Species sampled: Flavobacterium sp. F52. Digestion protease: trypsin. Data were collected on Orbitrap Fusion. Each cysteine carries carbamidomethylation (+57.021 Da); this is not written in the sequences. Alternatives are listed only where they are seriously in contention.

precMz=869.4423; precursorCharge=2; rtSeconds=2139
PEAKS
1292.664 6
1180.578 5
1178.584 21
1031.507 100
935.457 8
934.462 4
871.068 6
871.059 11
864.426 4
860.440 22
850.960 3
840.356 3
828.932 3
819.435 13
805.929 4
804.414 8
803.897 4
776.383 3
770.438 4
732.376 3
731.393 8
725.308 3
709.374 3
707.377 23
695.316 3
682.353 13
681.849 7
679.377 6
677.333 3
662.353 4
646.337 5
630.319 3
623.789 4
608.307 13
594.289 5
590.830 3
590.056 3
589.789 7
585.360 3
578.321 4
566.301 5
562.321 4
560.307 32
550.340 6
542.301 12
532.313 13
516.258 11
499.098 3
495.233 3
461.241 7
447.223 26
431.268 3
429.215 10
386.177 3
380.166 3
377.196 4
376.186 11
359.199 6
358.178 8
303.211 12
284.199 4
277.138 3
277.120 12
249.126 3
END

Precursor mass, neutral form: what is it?
1736.870 Da, calculated as (m/z − 1.00728) × 2.

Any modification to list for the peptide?
Nope.

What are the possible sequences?
1. EFVALFPDATATGDKR (confidence 99%)

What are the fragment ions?
ion	m/z
a2	249.126
b2	277.120
internal-VAL	284.199
y2	303.211
b3-H2O	358.178
b3	376.186
b4-H2O	429.215
internal-FVAL	431.268
b4	447.223
y10^2	516.258
a5	532.313
b5-H2O	542.301
b5	560.307
y11^2	589.789
y6-NH3	630.319
y12^2	646.337
a6	679.377
y13^2	681.849
b6	707.377
y14^2	731.393
b7	804.414
y8	819.435
precursor-H2O^2	860.440
y9	934.462
y10	1031.507
y11	1178.584